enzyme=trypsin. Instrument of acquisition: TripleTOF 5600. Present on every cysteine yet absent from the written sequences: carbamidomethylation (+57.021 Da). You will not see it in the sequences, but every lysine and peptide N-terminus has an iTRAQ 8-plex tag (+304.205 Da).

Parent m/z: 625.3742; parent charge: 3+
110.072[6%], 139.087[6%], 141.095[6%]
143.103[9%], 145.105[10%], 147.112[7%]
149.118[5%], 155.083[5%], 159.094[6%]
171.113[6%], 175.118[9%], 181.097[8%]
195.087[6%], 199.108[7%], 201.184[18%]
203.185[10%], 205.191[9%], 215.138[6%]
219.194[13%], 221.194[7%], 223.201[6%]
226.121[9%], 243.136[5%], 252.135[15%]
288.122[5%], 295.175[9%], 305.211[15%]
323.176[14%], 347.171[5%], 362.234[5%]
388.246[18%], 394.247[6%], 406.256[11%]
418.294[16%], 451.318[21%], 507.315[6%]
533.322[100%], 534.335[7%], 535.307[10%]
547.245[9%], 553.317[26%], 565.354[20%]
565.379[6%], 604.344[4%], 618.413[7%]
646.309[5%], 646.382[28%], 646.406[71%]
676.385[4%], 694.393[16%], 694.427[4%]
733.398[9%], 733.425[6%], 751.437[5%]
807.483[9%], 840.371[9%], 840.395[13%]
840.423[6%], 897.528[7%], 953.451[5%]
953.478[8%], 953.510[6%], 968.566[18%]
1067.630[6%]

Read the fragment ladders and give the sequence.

The precursor ion (m/z 625.3742, charge 3+) has a neutral mass of 1873.101 Da.

From a start of water plus a proton (19.018), the y ions read from the C-terminal end:
y1 451.318: +432.300 = K(+304.21)
y2 565.354: +114.036 = N
y3 694.393: +129.039 = E
y4 807.483: +113.090 = L/I
Last y ion to whole peptide (MH+): 1066.63 = a gap of unknown composition

b ions, from the N-terminus, starting at a proton (1.007):
b1 418.294: +417.287 = L/I with the terminal +304.21
b2 533.322: +115.028 = D
b3 646.406: +113.084 = L/I
b(n) 897.528: +251.122 = a gap of unknown composition
b(n) 968.566: +71.038 = A
b(n) 1067.630: +99.064 = V

These singly charged ions give only part of the sequence: LDL{251.122}AVLENK. L is written for L/I.

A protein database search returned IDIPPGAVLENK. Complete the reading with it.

PPG weighs 251.127, for the gap of 251.122.
Calculated mass 1873.113 Da; observed 1873.101 Da.

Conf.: secure, 99%
Interpreted peaks: 533.322 b2, 646.406 b3, 451.318 y1, 565.354 y2, 968.566 b7, 694.393 y3, 418.294 b1, 305.211 cleaved tag, 252.135 PPG internal, 807.483 y4, 897.528 b6, 618.413 a3, 1067.630 b8, 676.385 y3-H2O